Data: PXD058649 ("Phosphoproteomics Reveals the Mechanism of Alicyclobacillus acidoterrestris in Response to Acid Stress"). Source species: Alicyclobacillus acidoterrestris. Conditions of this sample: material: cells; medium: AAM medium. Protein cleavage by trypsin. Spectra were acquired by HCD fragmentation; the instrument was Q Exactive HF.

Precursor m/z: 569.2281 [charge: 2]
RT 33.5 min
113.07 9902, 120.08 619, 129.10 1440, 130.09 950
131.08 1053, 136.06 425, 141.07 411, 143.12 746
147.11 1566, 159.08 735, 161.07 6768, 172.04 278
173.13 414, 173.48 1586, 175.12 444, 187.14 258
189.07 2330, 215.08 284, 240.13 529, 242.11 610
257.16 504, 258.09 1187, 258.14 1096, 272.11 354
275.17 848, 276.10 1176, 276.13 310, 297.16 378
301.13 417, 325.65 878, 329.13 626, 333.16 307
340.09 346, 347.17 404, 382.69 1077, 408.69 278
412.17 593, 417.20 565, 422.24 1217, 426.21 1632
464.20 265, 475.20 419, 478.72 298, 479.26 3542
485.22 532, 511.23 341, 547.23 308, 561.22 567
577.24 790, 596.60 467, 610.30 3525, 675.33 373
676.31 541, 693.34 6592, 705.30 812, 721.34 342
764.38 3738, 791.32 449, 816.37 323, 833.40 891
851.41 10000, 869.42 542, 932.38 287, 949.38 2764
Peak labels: [(147.11, "y1"), (275.17, "y2"), (422.24, "y3"), (479.26, "y4"), (610.30, "y5"), (791.32, "y6"), (949.38, "y8"), (475.20, "y8^2"), (189.07, "b2"), (276.10, "b3"), (129.10, "y1-H2O"), (130.09, "y1-NH3"), (257.16, "y2-H2O"), (258.14, "y2-NH3"), (693.34, "y6-H3PO4"), (347.17, "y6-H3PO4^2"), (764.38, "y7-H3PO4"), (382.69, "y7-H3PO4^2"), (851.41, "y8-H3PO4"), (426.21, "y8-H3PO4^2"), (258.09, "b3-H2O"), (329.13, "b4-H2O"), (561.22, "b6-H3PO4"), (161.07, "a2"), (131.08, "internal SA-CO"), (141.07, "internal SA-H2O"), (159.08, "internal SA"), (276.13, "internal FQ"), (333.16, "internal GFQ"), (340.09, "internal SAT(ph)"), (464.20, "internal MGFQ"), (120.08, "immonium F")]
Proposed peptide: GMSAT(ph)MGFQK, probability 99%
Mods: phosphorylation on T5
Elemental formula: C44H73N12O17PS2
Theoretical neutral mass: 1136.4396 Da
Precursor mass error: +1.8 ppm
Backbone bonds with an ion: 8 of 9
Protein: Chemotaxis protein CheA (K1I37_10185, T0D962)
Position in protein: 50-59
Protein's organism: Alicyclobacillus acidoterrestris
Stretches of unproven order: G1-M2